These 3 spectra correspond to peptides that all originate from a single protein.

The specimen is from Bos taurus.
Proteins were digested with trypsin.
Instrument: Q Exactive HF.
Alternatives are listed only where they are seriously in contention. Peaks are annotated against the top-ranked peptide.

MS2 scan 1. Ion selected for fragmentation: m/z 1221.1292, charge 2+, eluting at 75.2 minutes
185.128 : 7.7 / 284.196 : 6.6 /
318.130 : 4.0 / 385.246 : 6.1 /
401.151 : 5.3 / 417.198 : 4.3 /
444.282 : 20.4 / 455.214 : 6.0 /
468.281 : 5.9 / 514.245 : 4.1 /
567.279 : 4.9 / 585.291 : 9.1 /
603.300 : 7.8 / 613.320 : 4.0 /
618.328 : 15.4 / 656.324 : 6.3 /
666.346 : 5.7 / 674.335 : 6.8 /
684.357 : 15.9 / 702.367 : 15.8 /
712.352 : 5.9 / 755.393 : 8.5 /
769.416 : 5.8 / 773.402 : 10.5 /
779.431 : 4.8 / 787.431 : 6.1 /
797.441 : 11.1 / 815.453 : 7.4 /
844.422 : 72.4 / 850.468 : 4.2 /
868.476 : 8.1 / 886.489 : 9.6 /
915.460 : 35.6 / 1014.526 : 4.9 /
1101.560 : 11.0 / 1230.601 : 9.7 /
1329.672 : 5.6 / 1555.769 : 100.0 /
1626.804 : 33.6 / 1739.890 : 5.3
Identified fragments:
m/z 444.28: y4
m/z 618.33: y5 +C[Propionamide]
m/z 844.42: y7 +PE
m/z 915.46: y8 +A
m/z 1014.53: y9 +V
m/z 1101.56: y10 +S
m/z 1230.60: y11 +E
m/z 1329.67: y12 +V
m/z 1555.77: y14 +PE
m/z 1626.80: y15 +A
m/z 1739.89: y16 +L
m/z 185.13: b2 +AI
m/z 284.20: b3 +V
m/z 385.25: b4 +T
m/z 702.37: b7 +TDT
m/z 815.45: b8 +L
m/z 886.49: b9 +A
m/z 468.28: b5-H2O
m/z 684.36: b7-H2O
m/z 797.44: b8-H2O
m/z 868.48: b9-H2O
m/z 318.13: int. TTD
m/z 401.15: int. PEC[Propionamide]
m/z 417.20: int. VTTD
m/z 455.21: int. PEVE
Sequence: AIVTTDTLAPEVESVAPEC[Propionamide]PSLK
Conf.: 0.99

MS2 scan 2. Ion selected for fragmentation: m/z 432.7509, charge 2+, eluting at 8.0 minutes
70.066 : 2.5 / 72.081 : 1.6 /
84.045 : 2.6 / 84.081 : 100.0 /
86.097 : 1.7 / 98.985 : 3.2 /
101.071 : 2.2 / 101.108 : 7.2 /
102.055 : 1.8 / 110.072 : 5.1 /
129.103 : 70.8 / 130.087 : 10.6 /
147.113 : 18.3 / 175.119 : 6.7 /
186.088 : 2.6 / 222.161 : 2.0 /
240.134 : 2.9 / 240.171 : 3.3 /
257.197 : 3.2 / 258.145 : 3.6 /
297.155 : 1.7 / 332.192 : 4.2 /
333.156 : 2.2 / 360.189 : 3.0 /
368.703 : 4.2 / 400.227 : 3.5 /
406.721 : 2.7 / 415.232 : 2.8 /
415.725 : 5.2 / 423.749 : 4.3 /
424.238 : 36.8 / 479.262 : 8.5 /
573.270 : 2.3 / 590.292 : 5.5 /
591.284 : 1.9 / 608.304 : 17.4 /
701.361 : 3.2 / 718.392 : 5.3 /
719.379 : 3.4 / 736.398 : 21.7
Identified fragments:
m/z 147.11: y1 +K
m/z 332.19: y3 +GQ
m/z 479.26: y4 +F
m/z 240.13: y4++
m/z 608.30: y5 +E
m/z 736.40: y6 +K
m/z 368.70: y6++
m/z 257.20: b2 +KK
m/z 718.39: b6
m/z 129.10: y1-H2O
m/z 130.09: y1-NH3
m/z 258.15: y2-NH3
m/z 590.29: y5-H2O
m/z 591.28: y5-NH3
m/z 719.38: y6-NH3
m/z 360.19: y6-NH3++
m/z 240.17: b2-NH3
m/z 701.36: b6-NH3
m/z 101.11: a1
m/z 423.75: precursor-H2O++
m/z 424.24: precursor-NH3++
m/z 186.09: int. GQ
m/z 333.16: int. FGQ
m/z 84.05: E-H2O immonium
m/z 84.08: K-NH3 immonium
m/z 101.07: Q immonium
m/z 102.06: E immonium
Sequence: KKEFGQK
Conf.: 0.99

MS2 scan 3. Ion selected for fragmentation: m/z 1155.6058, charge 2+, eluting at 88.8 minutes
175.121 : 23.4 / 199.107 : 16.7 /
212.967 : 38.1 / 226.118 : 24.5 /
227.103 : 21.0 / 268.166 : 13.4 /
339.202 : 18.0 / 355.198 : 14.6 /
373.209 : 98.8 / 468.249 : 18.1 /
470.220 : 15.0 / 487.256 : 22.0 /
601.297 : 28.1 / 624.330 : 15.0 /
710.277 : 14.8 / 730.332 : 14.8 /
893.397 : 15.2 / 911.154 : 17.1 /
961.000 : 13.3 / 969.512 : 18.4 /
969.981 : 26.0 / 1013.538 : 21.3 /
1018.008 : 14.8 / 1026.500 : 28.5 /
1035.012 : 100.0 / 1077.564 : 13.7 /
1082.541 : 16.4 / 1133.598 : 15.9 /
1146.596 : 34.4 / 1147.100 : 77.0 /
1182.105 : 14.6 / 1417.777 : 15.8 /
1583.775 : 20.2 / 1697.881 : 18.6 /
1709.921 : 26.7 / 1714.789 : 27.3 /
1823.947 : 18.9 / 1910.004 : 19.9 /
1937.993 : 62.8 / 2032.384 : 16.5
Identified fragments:
m/z 373.21: y3 +PEK
m/z 487.26: y4 +N
m/z 601.30: y5 +N
m/z 730.33: y6 +E
m/z 893.40: y7 +Y
m/z 1714.79: y14
m/z 1035.01: y17++ +PTR
m/z 1417.78: b12
m/z 1709.92: b14 +YE
m/z 1823.95: b15 +N
m/z 1937.99: b16 +N
m/z 969.51: b16++
m/z 1018.01: b17++ +P
m/z 1082.54: b18++ +E
m/z 355.20: y3-H2O
m/z 470.22: y4-NH3
m/z 1026.50: y17-NH3++
m/z 961.00: b16-NH3++
m/z 1910.00: a16
m/z 1146.60: precursor-H2O++
m/z 1147.10: precursor-NH3++
m/z 199.11: int. PT
m/z 227.10: int. PE
m/z 268.17: int. PIG
Sequence: IKPTRPIGLFMYYENNPEK
Conf.: 0.99

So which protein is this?
Acyl-coenzyme A synthetase ACSM1, mitochondrial (ACSM1, Q9BEA2).

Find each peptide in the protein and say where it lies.
AIVTTDTLAPEVESVAPECPSLK (161-183), IKPTRPIGLFMYYENNPEK (420-438), KKEFGQK (571-577).

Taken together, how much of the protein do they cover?
The coverage comes to 49 of 577 residues, or 8%.